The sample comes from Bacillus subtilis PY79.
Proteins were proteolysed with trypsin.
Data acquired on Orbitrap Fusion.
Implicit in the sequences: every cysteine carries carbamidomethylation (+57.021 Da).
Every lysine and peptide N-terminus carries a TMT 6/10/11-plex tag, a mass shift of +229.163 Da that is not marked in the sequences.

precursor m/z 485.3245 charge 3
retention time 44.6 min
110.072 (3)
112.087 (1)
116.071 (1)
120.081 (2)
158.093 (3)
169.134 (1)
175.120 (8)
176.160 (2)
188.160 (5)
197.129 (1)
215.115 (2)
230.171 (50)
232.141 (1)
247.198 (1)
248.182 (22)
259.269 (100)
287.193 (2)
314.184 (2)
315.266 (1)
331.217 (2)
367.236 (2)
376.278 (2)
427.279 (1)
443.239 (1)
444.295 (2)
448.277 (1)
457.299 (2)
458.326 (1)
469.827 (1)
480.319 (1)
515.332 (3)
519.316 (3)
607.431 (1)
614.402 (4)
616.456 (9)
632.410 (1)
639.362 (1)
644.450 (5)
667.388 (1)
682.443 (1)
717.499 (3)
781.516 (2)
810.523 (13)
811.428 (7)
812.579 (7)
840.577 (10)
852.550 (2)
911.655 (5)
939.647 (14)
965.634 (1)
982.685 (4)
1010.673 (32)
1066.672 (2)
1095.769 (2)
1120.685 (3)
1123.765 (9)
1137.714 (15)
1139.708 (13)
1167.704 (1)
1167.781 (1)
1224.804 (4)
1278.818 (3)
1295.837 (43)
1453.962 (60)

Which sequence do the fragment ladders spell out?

The precursor at m/z 485.3245, charge 3+, has a neutral mass of 1452.952 Da.

y series, C-terminal residue first, counted from water plus a proton (19.018):
y1 175.120: +156.102 = R
y2 232.141: +57.021 = G
y4 444.295: +212.154 = a mass that would fit L/I + V
y5 515.332: +71.037 = A
y6 614.402: +99.070 = V
y8 810.523: +196.121 = a mass that would fit P + V
y9 1167.781: +357.258 = K(+229.16)
Subtracting the last y ion from MH+: 286.18 = G with the terminal +229.16

Reading from the N-terminal end, the b series starts at a proton (1.007):
b1 287.193: +286.186 = G with the terminal +229.16
b2 644.450: +357.257 = K(+229.16)
b4 840.577: +196.127 = a mass that would fit P + V
b5 939.647: +99.070 = V
b6 1010.673: +71.026 = A
b7 1123.765: +113.092 = L/I
Whole peptide (MH+, less water) minus the last b ion: 312.18 = perhaps R + R

Given the precursor mass, the b ion at 1123.765 and the y ion at 232.141 break bonds that are 99.06 apart: V

Sequence with mass gaps: GK<gap 196.127>VALVGR. Read L as L or I.

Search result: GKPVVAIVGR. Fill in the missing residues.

Gap 196.127 -> PV (196.121)
Whole peptide: calculated 1452.955 Da, measured 1452.952.

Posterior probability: 99%
Assigned peaks: R-17 immonium at 112.09, y(1)-17 at 158.09, y(1) at 175.12, y(2)-17 at 215.12, whole tag at 230.17, y(2) at 232.14, b(1) at 287.19, y(3)-17 at 314.18, internal PVVA at 367.24, y(4) at 444.30, internal PVVAI at 480.32, y(5) at 515.33, y(6) at 614.40, a(2) at 616.46, b(2) at 644.45, y(8) at 810.52, a(4) at 812.58, b(4) at 840.58, a(5) at 911.66, b(5) at 939.65, a(6) at 982.69, b(6) at 1010.67, a(7) at 1095.77, b(7) at 1123.77, y(9) at 1167.78, p at 1453.96